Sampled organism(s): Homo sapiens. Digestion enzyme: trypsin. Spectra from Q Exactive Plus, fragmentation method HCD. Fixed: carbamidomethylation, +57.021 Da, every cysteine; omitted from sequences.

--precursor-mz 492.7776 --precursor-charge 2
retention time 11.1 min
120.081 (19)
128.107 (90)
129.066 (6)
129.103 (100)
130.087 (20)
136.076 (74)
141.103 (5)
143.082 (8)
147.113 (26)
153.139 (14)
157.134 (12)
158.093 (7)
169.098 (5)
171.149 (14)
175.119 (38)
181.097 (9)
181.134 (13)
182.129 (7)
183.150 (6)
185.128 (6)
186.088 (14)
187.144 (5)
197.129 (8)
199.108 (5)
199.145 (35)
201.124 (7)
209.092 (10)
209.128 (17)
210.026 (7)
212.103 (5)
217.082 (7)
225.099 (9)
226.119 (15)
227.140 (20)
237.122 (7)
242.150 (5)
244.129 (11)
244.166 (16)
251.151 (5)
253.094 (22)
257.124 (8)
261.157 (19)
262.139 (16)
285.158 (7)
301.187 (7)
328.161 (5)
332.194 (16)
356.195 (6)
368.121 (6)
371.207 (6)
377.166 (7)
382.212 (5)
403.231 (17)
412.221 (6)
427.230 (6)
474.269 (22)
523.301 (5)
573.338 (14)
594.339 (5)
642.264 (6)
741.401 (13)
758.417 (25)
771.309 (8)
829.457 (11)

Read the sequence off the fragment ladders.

The neutral mass calculated from the precursor m/z 492.7776 and charge 2+ is 983.541 Da.

y fragments, read from the C-terminus, starting with one water and one proton (19.018):
y1 147.113: +128.095 = K
y2 261.157: +114.044 = N
y3 332.194: +71.037 = A
y4 403.231: +71.037 = A
y5 474.269: +71.038 = A
y6 573.338: +99.069 = V
y8 758.417: +185.079 = a gap, perhaps A + N, or G + Q
y9 829.457: +71.040 = A
MH+ minus the last y ion: 155.09 = L/I with the terminal +42.01

b ions read from the N-terminal end; the starting point is a proton (1.007):
b? 227.140: +226.133 = unidentified residues
b? 412.221: +185.081 = a gap, perhaps A + N, or G + Q

Sequence with mass gaps: [+42.0106]-LA{185.081}VAAANK. L = Leu or Ile.

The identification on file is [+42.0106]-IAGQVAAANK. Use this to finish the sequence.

185.081: GQ, 185.080 by calculation
Its calculated mass is 983.540 Da, and the precursor gives 983.541.

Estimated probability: 85%
Fragment matches: 128.107 is a1 | 129.103 is y1-H2O | 130.087 is y1-NH3 | 147.113 is y1 | 199.145 is a2 | 209.128 is b2-H2O | 227.140 is b2 | 242.150 is internal VAA | 244.129 is y2-NH3 | 257.124 is internal AGQ | 261.157 is y2 | 285.158 is internal GQV | 328.161 is internal AAAN | 332.194 is y3 | 356.195 is internal AGQV | 403.231 is y4 | 412.221 is b4 | 474.269 is y5 | 573.338 is y6 | 758.417 is y8 | 829.457 is y9